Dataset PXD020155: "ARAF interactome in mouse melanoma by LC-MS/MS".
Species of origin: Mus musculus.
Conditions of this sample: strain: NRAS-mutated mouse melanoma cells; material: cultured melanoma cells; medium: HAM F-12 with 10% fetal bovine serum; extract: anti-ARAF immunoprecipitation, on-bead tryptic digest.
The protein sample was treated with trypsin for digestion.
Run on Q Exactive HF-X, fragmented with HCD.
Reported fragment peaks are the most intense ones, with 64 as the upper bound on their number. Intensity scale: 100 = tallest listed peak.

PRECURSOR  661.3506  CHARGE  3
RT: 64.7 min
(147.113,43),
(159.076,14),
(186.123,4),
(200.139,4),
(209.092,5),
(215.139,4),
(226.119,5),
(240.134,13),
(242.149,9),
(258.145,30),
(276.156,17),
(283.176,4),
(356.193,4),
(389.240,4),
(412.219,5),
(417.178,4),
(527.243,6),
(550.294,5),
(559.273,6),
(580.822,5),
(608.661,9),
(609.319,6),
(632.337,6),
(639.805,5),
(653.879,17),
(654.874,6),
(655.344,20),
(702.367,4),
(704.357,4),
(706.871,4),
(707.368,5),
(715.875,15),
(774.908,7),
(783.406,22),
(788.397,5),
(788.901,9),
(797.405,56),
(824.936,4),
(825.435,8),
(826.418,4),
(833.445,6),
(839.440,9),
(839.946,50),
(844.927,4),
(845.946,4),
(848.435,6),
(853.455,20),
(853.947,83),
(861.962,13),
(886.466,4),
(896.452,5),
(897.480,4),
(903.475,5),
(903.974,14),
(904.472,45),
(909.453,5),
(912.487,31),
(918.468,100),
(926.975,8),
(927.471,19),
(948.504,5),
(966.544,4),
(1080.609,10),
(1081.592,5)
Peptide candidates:
* SATGPFDRERLLSYLEK (99%)
Mods: none
Elemental formula: C88H140N24O28
Calculated monoisotopic mass: 1981.0269 Da
Precursor error: +1.6 ppm
Share of listed intensity explained: 63%
Bonds covered: 10 of 16
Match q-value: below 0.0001
Protein match: Tropomodulin-3 (Tmod3, Q9JHJ0)
Precursor neutral mass: 1981.030 Da
Peak assignments: [(147.11, "y1 +K"), (276.16, "y2 +E"), (389.24, "y3 +L"), (653.88, "y10++"), (833.45, "y13++ +PFD"), (861.96, "y14++ +G"), (912.49, "y15++ +T"), (608.66, "y15+++"), (632.34, "y16+++ +A"), (159.08, "b2 +SA"), (559.27, "b10++"), (715.88, "b13++ +LLS"), (797.41, "b14++ +Y"), (853.95, "b15++ +L"), (918.47, "b16++ +E"), (258.15, "y2-H2O"), (824.94, "y13-NH3++"), (853.46, "y14-NH3++"), (903.48, "y15-H2O++"), (903.97, "y15-NH3++"), (706.87, "b13-H2O++"), (788.40, "b14-H2O++"), (655.34, "parent-H2O+++"), (417.18, "internal GPFD"), (707.37, "b13-H2O++ 13C"), (788.90, "b14-H2O++ 13C"), (825.44, "y13-NH3++ 13C")]